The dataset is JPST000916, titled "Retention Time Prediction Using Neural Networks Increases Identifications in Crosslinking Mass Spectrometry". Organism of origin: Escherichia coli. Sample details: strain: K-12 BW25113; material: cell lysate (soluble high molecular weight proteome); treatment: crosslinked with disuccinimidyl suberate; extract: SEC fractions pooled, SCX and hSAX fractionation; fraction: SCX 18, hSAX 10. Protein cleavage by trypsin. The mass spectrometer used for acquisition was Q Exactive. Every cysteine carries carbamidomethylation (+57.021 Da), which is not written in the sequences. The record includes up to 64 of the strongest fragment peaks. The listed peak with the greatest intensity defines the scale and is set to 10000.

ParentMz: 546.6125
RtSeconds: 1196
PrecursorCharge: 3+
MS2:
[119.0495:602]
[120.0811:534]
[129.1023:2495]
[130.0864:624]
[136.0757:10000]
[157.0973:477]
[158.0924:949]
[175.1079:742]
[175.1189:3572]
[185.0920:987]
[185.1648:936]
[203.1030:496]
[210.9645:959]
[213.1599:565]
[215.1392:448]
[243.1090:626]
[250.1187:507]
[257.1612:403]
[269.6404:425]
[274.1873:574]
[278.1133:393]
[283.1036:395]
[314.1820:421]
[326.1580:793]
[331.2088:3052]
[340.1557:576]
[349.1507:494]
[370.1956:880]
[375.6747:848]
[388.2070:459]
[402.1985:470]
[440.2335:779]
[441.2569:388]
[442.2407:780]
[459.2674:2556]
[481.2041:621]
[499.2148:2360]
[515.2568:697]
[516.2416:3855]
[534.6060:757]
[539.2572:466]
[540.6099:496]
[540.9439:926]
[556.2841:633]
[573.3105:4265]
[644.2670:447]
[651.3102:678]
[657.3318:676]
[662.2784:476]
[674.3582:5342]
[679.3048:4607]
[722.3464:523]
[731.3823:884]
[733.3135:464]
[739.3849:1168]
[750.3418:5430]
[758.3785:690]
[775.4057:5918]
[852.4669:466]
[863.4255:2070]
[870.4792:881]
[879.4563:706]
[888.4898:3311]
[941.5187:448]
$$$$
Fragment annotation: 175.1189 -> y1 +R, 274.1873 -> y2 +V, 331.2088 -> y3 +G, 459.2674 -> y4 +Q, 573.3105 -> y5 +N, 674.3582 -> y6 +T, 775.4057 -> y7 +T, 388.2070 -> y7^2, 888.4898 -> y8 +L, 402.1985 -> b4, 516.2416 -> b5 +N, 679.3048 -> b6 +Y, 340.1557 -> b6^2, 750.3418 -> b7 +A, 375.6747 -> b7^2, 863.4255 -> b8 +L, 158.0924 -> y1-NH3, 257.1612 -> y2-NH3, 314.1820 -> y3-NH3, 441.2569 -> y4-H2O, 442.2407 -> y4-NH3, 556.2841 -> y5-NH3, 657.3318 -> y6-NH3, 758.3785 -> y7-NH3, 870.4792 -> y8-H2O, 941.5187 -> y9-H2O, 499.2148 -> b5-NH3, 662.2784 -> b6-NH3, 733.3135 -> b7-NH3, 651.3102 -> a6, 722.3464 -> a7, 540.6099 -> parent-H2O^3, 129.1023 -> int(GV-CO), 157.0973 -> int(GV), 175.1079 -> int(TT-CO), 185.0920 -> int(TT-H2O), 203.1030 -> int(TT), 215.1392 -> int(LT), 243.1090 -> int(NQ), 250.1187 -> int(NY-CO), 278.1133 -> int(NY), 349.1507 -> int(NYA), 136.0757 -> imm Y, 540.9439 -> parent-H2O^3 isotope
Best match: KGSENYALTTNQGVR
Confidence: confident
Modified residues: none | Chemical formula: C68H112N22O25 | Bonds covered: 11 of 14 | From protein: Catalase HPII (katE, P21179) | Species: Escherichia coli | Order taken from the database: K1-E4